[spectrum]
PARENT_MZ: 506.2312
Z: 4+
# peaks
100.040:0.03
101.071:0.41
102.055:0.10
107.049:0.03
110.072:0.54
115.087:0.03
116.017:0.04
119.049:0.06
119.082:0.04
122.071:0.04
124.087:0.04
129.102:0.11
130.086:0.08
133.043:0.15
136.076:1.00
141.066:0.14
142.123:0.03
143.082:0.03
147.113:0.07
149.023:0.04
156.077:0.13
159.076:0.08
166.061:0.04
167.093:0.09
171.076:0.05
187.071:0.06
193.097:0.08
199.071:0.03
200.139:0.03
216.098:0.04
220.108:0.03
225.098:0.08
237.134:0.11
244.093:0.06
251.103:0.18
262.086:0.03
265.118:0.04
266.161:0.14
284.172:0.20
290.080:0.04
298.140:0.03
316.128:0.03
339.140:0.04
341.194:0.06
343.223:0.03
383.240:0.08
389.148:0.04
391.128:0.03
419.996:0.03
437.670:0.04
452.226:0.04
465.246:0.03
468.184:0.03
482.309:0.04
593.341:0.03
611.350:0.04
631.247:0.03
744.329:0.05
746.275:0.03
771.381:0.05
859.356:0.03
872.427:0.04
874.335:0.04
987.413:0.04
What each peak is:
y1 +K 147.113
y2 +H 284.172
y3 +V 383.240
y4 +V 482.309
y5 +E 611.350
y6 +C(cam) 771.381
y7 +T 872.427
b2 +(cam)-AD 244.093
b7 874.335
b7++ 437.670
b8 +L 987.413
y1-H2O 129.102
y1-NH3 130.086
y2-H2O 266.161
y5-H2O 593.341
b3-H2O 389.148
a1 101.071
a2 216.098
internal SH 225.098
internal VH 237.134
internal TC(cam) 262.086
internal YT 265.118
internal C(cam)E 290.080
internal SHN 339.140
internal TC(cam)E 391.128
internal SHNL 452.226
internal EVVH 465.246
internal ESHN 468.184
imm E 102.055
imm H 110.072
imm C(cam) 133.043
imm Y 136.076
ID: (cam)-ADYESHNLYTC(cam)EVVHK - 50%; alternatively ADYESH(cam)NLYTC(cam)EVVHK - 10%; alternatively AD(cam)YESHNLYTC(cam)EVVHK - 5%
Same sequence; the site is what is uncertain.
Observed mass: 2020.896 Da

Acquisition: The sample originates from Rattus norvegicus. Experimental condition: method: nanoLC-MS/MS, data-dependent acquisition, label-free. Proteolytic enzyme: trypsin.